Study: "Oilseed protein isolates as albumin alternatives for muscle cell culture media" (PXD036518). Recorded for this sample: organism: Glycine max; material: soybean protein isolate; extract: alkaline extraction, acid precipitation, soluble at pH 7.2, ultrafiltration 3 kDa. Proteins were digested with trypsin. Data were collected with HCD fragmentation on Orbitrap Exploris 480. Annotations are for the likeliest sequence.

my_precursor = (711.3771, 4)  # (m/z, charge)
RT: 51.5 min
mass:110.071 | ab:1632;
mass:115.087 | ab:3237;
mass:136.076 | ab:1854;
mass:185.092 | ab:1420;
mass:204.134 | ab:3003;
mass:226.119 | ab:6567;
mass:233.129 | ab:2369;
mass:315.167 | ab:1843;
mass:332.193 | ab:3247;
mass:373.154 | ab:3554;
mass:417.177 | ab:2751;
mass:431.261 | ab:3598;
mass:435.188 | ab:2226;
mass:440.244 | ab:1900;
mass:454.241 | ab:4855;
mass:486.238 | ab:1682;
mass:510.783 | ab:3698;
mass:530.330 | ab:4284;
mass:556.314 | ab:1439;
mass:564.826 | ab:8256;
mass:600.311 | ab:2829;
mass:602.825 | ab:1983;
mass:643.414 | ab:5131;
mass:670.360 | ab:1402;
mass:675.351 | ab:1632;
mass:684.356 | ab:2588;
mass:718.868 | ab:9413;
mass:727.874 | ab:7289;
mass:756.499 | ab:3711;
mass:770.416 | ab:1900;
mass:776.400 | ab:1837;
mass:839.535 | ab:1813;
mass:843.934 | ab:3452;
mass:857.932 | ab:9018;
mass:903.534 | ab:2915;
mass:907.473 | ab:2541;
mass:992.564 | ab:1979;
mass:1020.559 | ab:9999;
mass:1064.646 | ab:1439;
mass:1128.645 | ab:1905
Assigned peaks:
- y2, 204.13
- y3, 332.19
- y4, 431.26
- y5, 530.33
- y6, 643.41
- y7, 756.50
- y8, 903.53
- y10, 1128.65
- y10++, 564.83
- b5, 600.31
- b7, 770.42
- b8, 907.47
- b8++, 454.24
- b9, 1020.56
- b9++, 510.78
- b11++, 602.83
- b12++, 684.36
- b13++, 727.87
- b14++, 776.40
- b15++, 857.93
- y3-NH3, 315.17
- y8-CH4SO, 839.54
- y10-CH4SO, 1064.65
- y10-NH3++, 556.31
- b12-H2O++, 675.35
- b13-H2O++, 718.87
- a9, 992.56
- int. PS, 185.09
- int. PQ, 226.12
- int. PQM(+15.99), 373.15
- int. PSYS, 435.19
- int. PYPQ, 486.24
- imm(H), 110.07
- imm(Y), 136.08
Interpretation: TLNRN(+0.98)GLHLPSYSPYPQM(+15.99)IIVVQGK
Conf.: favoured, 80%
Alternative assignments: TLN(+0.98)RNGLHLPSYSPYPQM(+15.99)IIVVQGK (outside chance, 10%)
Species: Glycine max | Precursor neutral mass: 2841.479 Da